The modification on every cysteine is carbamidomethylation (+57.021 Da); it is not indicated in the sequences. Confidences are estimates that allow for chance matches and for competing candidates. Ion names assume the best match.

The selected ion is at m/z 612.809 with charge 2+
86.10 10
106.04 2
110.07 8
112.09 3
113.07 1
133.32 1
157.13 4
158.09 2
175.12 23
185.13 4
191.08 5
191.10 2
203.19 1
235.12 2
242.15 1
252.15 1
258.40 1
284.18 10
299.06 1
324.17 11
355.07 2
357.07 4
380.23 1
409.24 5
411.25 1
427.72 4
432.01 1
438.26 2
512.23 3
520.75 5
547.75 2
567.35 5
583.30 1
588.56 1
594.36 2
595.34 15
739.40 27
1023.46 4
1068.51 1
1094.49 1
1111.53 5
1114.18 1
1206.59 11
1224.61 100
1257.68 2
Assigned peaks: {"imm L/I": 86.10, "imm H": 110.07, "imm R-NH3": 112.09, "a2": 157.13, "y1-NH3": 158.09, "y1": 175.12, "b2": 185.13, "b3": 242.15, "y7²⁺": 427.72, "y9-NH3²⁺": 512.23, "y9²⁺": 520.75, "y10-NH3²⁺": 547.75, "y4": 567.35, "y6": 739.40, "y9-NH3": 1023.46, "y10": 1111.53, "parent": 1224.61}
Match: LAGEDGDVHRR (confidence 99%)
Modifications: none
Calculated mass: 1223.6007 Da
Intensity explained: 69%
Protein: Catalase (katA2, A0ABY3YZ29)
Location: 236-246
Species: Streptomyces rimosus

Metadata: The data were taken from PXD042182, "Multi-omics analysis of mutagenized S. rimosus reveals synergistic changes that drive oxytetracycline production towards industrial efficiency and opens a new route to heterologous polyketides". Sample origin: Streptomyces rimosus subsp. rimosus. Recorded for this sample: material: cells. The protein sample was treated with trypsin for digestion. Instrument | Q Exactive HF. The software merged each recognised isotope cluster into one peak at charge 1.